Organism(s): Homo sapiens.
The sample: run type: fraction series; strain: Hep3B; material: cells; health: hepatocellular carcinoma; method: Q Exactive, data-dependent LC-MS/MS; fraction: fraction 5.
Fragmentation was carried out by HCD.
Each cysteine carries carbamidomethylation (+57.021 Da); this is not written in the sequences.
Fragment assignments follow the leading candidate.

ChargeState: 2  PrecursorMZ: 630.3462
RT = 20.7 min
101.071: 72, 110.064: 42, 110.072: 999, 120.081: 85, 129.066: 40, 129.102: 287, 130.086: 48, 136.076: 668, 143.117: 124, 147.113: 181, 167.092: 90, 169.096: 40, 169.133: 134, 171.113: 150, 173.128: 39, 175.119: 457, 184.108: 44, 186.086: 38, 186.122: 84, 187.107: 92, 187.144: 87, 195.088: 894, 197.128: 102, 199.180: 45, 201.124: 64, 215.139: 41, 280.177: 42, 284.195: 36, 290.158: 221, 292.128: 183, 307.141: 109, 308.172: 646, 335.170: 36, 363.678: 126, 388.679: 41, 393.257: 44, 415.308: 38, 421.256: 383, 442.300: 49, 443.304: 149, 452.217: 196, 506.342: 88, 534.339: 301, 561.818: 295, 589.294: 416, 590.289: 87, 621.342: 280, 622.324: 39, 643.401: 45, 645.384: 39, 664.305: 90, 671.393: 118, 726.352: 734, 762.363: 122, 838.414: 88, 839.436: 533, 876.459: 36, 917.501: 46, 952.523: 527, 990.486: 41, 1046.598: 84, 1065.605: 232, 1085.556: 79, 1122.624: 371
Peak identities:
- 110.07: imm. H
- 143.12: internal GI-CO
- 167.09: a2
- 171.11: internal GI
- 175.12: y1
- 195.09: b2
- 280.18: a3
- 284.20: internal GIL
- 290.16: b3-H2O
- 308.17: b3
- 363.68: y6^2
- 421.26: b4
- 506.34: a5
- 534.34: b5
- 561.82: y10^2
- 589.29: y5
- 621.34: precursor-H2O^2
- 643.40: a6
- 671.39: b6
- 726.35: y6
- 839.44: y7
- 952.52: y8
- 1065.61: y9
- 1122.62: y10
Likeliest peptide: HGILLHGLEDR
Confidence: very strong, 99%
Modifications: none
Formula: C55H90N18O16
Calculated mass: 1258.6782 Da
Mass error: -0.3 ppm
Residues the ladder does not order: G7-D10